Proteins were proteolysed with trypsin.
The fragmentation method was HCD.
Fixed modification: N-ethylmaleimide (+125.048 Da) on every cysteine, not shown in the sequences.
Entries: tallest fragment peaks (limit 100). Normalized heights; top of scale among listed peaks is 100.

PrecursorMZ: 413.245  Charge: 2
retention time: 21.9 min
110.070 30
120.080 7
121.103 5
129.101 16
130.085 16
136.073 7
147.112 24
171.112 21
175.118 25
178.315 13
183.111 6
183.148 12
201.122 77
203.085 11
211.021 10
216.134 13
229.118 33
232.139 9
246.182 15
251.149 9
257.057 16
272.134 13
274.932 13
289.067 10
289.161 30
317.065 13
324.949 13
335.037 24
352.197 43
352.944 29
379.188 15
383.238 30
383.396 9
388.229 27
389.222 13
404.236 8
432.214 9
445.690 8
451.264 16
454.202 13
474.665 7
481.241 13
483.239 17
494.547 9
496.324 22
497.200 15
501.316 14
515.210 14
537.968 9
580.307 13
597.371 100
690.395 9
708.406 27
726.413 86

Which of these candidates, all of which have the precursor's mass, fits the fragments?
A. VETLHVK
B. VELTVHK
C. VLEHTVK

A; VETLHVK. Matched fragment ions of the b and y series: 8 for A, 5 for B and 4 for C.

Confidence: almost certain, 99%
Interpreted peaks: 147.112 y1; 246.182 y2; 383.238 y3; 496.324 y4; 597.371 y5; 726.413 y6; 229.118 b2; 580.307 b5; 129.101 y1-H2O; 130.085 y1-NH3; 708.406 y6-H2O; 201.122 a2; 404.236 parent-H2O++; 251.149 internal-LH; 352.197 internal-TLH; 451.264 internal-TLHV; 481.241 internal-ETLH; 110.070 imm H